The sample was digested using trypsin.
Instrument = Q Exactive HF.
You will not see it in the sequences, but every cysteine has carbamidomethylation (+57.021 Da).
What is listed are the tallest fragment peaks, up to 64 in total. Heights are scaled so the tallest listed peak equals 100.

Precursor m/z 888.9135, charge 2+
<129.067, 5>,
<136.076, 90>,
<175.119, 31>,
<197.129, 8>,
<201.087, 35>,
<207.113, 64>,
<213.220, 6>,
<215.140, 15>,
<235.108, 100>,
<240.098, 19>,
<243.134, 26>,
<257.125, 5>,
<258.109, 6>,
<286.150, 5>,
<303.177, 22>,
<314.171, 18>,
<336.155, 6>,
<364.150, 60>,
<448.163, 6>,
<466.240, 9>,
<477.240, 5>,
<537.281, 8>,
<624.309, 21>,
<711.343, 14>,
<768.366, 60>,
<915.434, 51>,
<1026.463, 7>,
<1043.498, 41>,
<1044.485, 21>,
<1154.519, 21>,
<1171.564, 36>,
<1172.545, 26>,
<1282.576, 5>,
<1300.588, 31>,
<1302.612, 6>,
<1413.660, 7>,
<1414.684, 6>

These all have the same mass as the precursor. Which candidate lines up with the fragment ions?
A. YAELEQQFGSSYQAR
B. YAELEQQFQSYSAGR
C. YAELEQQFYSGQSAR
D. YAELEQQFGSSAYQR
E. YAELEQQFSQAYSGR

Best fit: D

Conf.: almost certain
Peak labels: 136.076 = Imm-Y, 175.119 = y1+, 201.087 = internal-AE, 207.113 = a2+, 215.140 = internal-EL-CO, 235.108 = b2+, 240.098 = internal-EQ-H2O, 243.134 = internal-EL, 257.125 = internal-QQ, 258.109 = internal-EQ, 286.150 = y2-NH3+, 303.177 = y2+, 314.171 = internal-AEL, 336.155 = a3+, 364.150 = b3+, 466.240 = y3+, 477.240 = b4+, 537.281 = y4+, 624.309 = y5+, 711.343 = y6+, 768.366 = y7+, 915.434 = y8+, 1026.463 = y9-NH3+, 1043.498 = y9+, 1154.519 = y10-NH3+, 1171.564 = y10+, 1282.576 = y11-H2O+, 1300.588 = y11+, 1413.660 = y12+